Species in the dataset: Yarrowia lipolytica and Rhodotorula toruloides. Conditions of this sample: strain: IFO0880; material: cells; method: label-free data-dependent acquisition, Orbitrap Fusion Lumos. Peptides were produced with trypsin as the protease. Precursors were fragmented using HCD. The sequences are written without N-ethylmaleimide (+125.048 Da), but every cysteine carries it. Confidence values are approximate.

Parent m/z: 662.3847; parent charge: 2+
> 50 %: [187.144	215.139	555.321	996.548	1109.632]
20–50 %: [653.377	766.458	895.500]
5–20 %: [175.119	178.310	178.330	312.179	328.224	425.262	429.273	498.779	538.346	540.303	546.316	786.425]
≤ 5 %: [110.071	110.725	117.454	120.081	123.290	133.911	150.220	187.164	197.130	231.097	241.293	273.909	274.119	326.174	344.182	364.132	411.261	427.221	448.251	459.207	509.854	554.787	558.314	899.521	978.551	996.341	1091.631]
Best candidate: TIITELDILHR, near certain
Mods: none
Chemical formula: C59H102N16O18
Theoretical neutral mass: 1322.7558 Da
Intensity explained: 93%
Bond coverage: 9 of 10
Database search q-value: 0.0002
Observed mass: 1322.755 Da
Residues the ladder does not order: T1-I2
Marked peaks: 110.071 immonium H, 175.119 y1, 187.144 a2, 197.130 b2-H2O, 215.139 b2, 231.097 int. TE, 312.179 y2, 326.174 int. ITE-H2O, 328.224 b3, 344.182 int. ITE, 411.261 b4-H2O, 425.262 y3, 429.273 b4, 448.251 y7++, 459.207 int. TELD, 498.779 y8++, 538.346 y4, 540.303 b5-H2O, 546.316 y9-H2O++, 555.321 y9++, 558.314 b5, 653.377 y5, 766.458 y6, 786.425 b7, 895.500 y7, 996.548 y8, 1091.631 y9-H2O, 1109.632 y9